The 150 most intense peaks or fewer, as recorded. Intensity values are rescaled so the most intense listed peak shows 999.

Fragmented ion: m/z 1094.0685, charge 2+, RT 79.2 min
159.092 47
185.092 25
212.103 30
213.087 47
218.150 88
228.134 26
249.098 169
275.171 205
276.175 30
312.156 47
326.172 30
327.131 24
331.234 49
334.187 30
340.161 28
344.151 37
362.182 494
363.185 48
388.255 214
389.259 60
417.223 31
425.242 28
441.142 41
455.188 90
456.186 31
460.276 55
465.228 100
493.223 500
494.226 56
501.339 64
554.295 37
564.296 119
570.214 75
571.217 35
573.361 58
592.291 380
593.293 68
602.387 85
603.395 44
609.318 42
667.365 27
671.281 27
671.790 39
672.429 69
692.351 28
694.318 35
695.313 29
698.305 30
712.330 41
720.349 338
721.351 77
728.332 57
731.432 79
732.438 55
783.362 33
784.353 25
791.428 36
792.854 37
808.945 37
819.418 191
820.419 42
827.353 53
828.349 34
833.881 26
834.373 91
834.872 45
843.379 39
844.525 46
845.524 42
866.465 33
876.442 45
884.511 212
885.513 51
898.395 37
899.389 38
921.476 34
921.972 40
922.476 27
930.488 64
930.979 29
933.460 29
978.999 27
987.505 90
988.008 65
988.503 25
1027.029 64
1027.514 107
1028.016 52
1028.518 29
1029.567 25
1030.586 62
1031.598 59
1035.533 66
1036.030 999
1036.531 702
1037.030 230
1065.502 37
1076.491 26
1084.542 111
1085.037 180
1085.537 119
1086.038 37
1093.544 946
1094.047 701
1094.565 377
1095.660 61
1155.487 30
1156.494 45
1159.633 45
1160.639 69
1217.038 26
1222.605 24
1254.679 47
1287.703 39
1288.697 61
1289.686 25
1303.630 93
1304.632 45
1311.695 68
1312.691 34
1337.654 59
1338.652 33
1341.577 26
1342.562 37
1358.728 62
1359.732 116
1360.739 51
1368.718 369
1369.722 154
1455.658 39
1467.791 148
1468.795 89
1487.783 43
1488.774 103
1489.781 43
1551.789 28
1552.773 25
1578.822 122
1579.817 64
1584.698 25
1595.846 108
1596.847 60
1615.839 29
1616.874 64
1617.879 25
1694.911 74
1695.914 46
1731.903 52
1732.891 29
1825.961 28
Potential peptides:
  [Gln->pyro-Glu]-QHLMVQVGGC[Carbamidomethyl]PLPDVLELAK (very high, 99%)
Mods: cyclisation to pyroglutamate on the N-terminus and carbamidomethylation on C10
Theoretical neutral mass: 2186.1228 Da
Precursor mass error: -0.2 ppm
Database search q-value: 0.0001
From protein: N-acetylneuraminate lyase (PSYICH_LOCUS7811, A0A9P0CSU4)
Taxon: Psylliodes chrysocephalus
Peak identities: y2 218.150, y3 331.234, y4 460.276, y5 573.361, y6 672.429, y8 884.511, y11 1254.679, y12 1311.695, y13 1368.718, y14 1467.791, y15 1595.846, y16 1694.911, y17 1825.961, b2 249.098, b3 362.182, b4 493.223, b5 592.291, b6 720.349, b7 819.418, b8 876.442, b9 933.460, b12 1303.630, y15-NH3 1578.822, a3 334.187, a4 465.228, a5 564.296, a6 692.351, a7 791.428, int. VQ 228.134, int. PDV 312.156, int. LPD 326.172, int. LPDV 425.242, int. PDVLEL 667.365, b3 iso1 363.185, b4 iso1 494.226, b5 iso1 593.293, b6 iso1 721.351, b7 iso1 820.419, y8 iso1 885.513, b12 iso1 1304.632, y12 iso1 1312.691, y13 iso1 1369.722, y14 iso1 1468.795, y15-NH3 iso1 1579.817, y15 iso1 1596.847, y16 iso1 1695.914
Probably mixed in: DPNQDKEAQEWIETILGAK (2+, m/z 1093.04): b2 213.087, y3 275.171, b3 327.131, y4 388.255, b4 455.188, y5 501.339, b5 570.214, y6 602.387, b6 698.305, y7 731.432, b7 827.353, b8 898.395, y9 1030.586, b10 1155.487, y10 1159.633, y11 1287.703, b11 1341.577, y12 1358.728, y13 1487.783

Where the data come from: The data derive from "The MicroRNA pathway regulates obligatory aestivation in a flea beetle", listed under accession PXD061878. Organism: Psylliodes chrysocephalus. The digest was prepared with trypsin. Which instrument and fragmentation? Q Exactive and HCD.